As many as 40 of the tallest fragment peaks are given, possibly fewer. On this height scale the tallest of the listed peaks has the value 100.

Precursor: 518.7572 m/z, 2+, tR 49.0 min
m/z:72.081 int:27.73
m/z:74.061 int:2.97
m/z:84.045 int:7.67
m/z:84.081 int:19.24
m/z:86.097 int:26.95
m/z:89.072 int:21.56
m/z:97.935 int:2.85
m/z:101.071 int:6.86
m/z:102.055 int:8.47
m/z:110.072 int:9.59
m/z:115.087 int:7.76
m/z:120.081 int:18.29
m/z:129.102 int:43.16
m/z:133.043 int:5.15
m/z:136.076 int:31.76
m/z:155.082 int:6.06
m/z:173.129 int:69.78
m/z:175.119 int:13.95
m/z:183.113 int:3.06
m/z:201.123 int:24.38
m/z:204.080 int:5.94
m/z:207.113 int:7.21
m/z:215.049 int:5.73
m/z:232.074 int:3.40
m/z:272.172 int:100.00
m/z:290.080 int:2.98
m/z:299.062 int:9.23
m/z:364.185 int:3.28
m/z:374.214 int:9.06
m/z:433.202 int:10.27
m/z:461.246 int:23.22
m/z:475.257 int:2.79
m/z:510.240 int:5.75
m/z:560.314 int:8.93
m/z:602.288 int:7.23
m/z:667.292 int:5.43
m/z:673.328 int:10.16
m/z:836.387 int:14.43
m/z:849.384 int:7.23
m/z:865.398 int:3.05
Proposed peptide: SIYAQSDPR (prob. 99%)
Calculated monoisotopic mass: 1035.4985 Da
Mass error: +1.3 ppm
Explained intensity: 54%
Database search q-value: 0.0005
Protein: Gamma-glutamyltransferase (NEMVEDRAFT_v1g112072, A7SBB1)
Organism: Nematostella vectensis
Measured neutral mass: 1035.500 Da
Interpreted peaks: y2+ at 272.172; a2+ at 173.129; Y immonium at 136.076; L/I immonium at 86.097; b2+ at 201.123; y7+ at 836.387; y1+ at 175.119; y6+ at 673.328; Q-NH3 immonium at 84.045; y5+ at 602.288; Q immonium at 101.071; p-NH3++ at 510.240; b3+ at 364.185; b2-H2O+ at 183.113
Probable co-eluting peptide: AC[Carbamidomethyl]EDKVC[Carbamidomethyl]EVSGAAR/3 at m/z 517.90, with b2+ at 232.074; y4+ at 374.214; y5+ at 461.246; y6+ at 560.314; y8+ at 849.384

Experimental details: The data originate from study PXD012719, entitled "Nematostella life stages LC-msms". The sample originates from Nematostella vectensis. Digestion enzyme: trypsin. Measured on Q Exactive (HCD).